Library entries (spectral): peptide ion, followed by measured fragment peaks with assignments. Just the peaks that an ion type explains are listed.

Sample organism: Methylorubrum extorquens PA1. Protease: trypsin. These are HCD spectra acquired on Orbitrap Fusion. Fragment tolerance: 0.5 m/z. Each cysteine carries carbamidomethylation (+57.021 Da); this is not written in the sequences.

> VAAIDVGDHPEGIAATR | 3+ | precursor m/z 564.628
143.07	45	a2
171.11	52	b2
175.09	18	y1
242.09	24	b3
327.21	12	a4
407.72	9	y8++
418.25	12	y4
552.99	8	b11++
562.52	22	y11++
588.37	11	y6
611.78	59	y12++
669.55	100	y13++
726.06	54	y14++
752.40	8	y15-H2O++
761.55	95	y15++
797.08	45	y16++
814.56	56	y8
815.55	14	y8 iso1
951.57	12	y9
Probability correct: 0.99

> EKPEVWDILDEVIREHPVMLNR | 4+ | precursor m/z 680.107
240.12	44	b2-H2O
365.30	33	y6++
498.35	11	y8++ or y12+++
533.32	22	y4
633.18	11	y10++
675.89	60	precursor-H2O++++
682.81	13	y11++
712.75	10	y17+++
729.58	21	y6
747.29	30	y12++
804.59	46	y13++
821.05	100	y20+++
860.94	15	y14++
861.80	24	b14++
866.25	9	y7 or b7-H2O
917.72	26	y15++ or b15-H2O++
975.16	44	y16++
1068.34	50	y17++
1117.93	40	y18++
Probability correct: 0.99

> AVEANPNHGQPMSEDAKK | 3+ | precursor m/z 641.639
129.29	14	y1-H2O or y2-H2O++
143.11	90	a2
171.20	43	b2
300.16	13	b3
346.32	12	y3
453.26	20	y8++
461.43	5	y4
485.31	5	b5
614.47	12	y11++
677.38	11	y6
711.27	14	y13-NH3++ or y13-H2O++
720.05	81	y13++
777.16	32	y14++
808.56	5	y7
812.57	60	y15++
868.18	42	y16-H2O++
877.12	100	y16++
905.49	26	y8
906.55	9	y8 iso1
1090.53	9	y10
Probability correct: 0.99

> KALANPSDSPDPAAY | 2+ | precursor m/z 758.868
136.11	17	immonium Y
182.08	44	y1
253.10	39	y2
421.20	57	y4
422.17	19	y4 iso1
481.22	60	b5-NH3
482.29	16	b5-NH3 iso1
498.35	40	b5
597.33	71	b12++
633.02	100	b13++
668.50	40	b14++
749.92	24	precursor-H2O++
797.46	24	b8
884.52	33	b9
1078.58	17	b11-H2O
1079.70	13	b11-H2O iso1
1096.49	78	b11
1097.49	23	b11 iso1
Probability correct: 0.99

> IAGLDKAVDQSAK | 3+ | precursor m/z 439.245
129.12	72	y1-H2O
147.18	24	y1
157.11	64	a2
185.15	37	b2
218.18	14	y2
305.16	12	y3
433.27	23	y4
530.30	17	y5-H2O
548.35	22	y5
566.34	53	y11++
602.04	100	y12++
647.35	42	y6
718.43	63	y7
719.36	18	y7 iso1
846.51	12	y8
961.59	16	y9
Probability correct: 0.99